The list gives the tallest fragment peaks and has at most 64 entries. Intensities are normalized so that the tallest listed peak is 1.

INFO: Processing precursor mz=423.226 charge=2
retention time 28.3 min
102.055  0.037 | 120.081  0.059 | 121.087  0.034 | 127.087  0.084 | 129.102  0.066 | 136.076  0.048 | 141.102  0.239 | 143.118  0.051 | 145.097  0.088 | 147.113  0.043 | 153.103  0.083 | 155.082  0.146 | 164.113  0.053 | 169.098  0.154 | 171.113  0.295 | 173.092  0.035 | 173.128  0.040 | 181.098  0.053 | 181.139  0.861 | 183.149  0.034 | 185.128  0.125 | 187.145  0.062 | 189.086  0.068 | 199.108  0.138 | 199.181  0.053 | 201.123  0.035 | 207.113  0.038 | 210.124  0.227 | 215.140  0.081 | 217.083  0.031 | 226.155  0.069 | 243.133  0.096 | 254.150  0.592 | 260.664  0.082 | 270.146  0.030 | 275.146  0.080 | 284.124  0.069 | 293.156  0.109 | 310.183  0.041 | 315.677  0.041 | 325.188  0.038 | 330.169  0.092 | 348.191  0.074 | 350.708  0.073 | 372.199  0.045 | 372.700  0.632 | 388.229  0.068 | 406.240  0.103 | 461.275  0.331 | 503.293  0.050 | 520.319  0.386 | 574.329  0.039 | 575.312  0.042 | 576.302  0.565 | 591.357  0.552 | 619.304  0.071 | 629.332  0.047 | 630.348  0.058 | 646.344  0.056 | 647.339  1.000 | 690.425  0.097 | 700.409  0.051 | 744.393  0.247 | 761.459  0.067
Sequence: TPADIYR[+10.0083]
Match probability: 99%
Molecular formula: C31[13C]6H58N6[15N]4O12; Calculated mass: 844.4318 Da; Matched intensity: 39%; Bond coverage: 6 of 6; From protein: Unconventional prefoldin RPB5 interactor 1 (URI1, O94763); Position in protein: 387-393; Species: Homo sapiens
Interpreted peaks: immonium Y 136.08, a2 171.11, b2-H2O 181.10, y1 185.13, b2 199.11, b3 270.15, int PAD 284.12, y2 348.19, y6++ 372.70, y3 461.28, y4 576.30, y5-H2O 629.33, y5 647.34, y6 744.39

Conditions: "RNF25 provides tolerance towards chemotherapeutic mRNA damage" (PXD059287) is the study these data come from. Taxon: Homo sapiens. Sample conditions: strain: HAP1; material: cells; dose: 5 µM; time: 4 hours; extract: diGly (ubiquitin remnant) peptide enrichment. Digestion protease: trypsin. Peptides were fragmented with HCD and the spectra were recorded on Q Exactive Plus.